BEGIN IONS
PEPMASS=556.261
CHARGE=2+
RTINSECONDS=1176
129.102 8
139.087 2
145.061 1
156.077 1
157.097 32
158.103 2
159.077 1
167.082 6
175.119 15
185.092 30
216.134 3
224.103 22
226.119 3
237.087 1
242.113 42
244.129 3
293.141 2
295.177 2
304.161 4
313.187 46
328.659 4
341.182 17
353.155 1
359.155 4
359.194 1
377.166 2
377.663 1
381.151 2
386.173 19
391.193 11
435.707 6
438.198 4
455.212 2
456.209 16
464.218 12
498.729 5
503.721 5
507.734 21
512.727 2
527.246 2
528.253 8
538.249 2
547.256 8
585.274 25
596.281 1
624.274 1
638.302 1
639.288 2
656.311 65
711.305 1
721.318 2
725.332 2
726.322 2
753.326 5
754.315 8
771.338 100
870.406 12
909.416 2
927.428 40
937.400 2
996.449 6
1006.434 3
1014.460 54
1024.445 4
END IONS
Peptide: PSGVDAGHSER (prob. 0.99)
PTMs: none; Intensity explained: 94%; Backbone bonds with an ion: 10 of 10; Protein match: Alpha-crystallin A chain (CRYAA, P02470); Organism: Bos taurus; Measured neutral mass: 1110.507 Da; Specificity: one end was not made by the enzyme; Order not shown by the fragments: none
Fragment ions: 145.06 internal-SG; 157.10 a2+; 158.10 a2+ isotope; 167.08 b2-H2O+; 175.12 y1+; 185.09 b2+; 224.10 b3-H2O+; 226.12 internal-SGV-H2O; 242.11 b3+; 244.13 internal-SGV; 293.14 y5++; 304.16 y2+; 313.19 a4+; 328.66 y6++; 341.18 b4+; 353.16 internal-AGHS; 359.16 internal-SGVD; 377.17 y7-H2O++; 377.66 y7-NH3++; 381.15 internal-DAGH; 386.17 y7++; 391.19 y3+; 435.71 y8++; 438.20 b5-H2O+; 455.21 y9-H2O++; 456.21 b5+; 464.22 y9++; 498.73 y10-H2O++; 507.73 y10++; 527.25 b6+; 528.25 y4+; 547.26 precursor-H2O++; 585.27 y5+; 638.30 y6-H2O+; 639.29 y6-NH3+; 656.31 y6+; 753.33 y7-H2O+; 754.32 y7-NH3+; 771.34 y7+; 870.41 y8+; 909.42 y9-H2O+; 927.43 y9+; 937.40 b10+; 996.45 y10-H2O+; 1014.46 y10+

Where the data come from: The sample was sourced from Bos taurus. Conditions of this sample: material: lens cortex (laser capture microdissected). Peptides were produced with trypsin as the protease. Instrument and fragmentation method: Q Exactive Plus, HCD.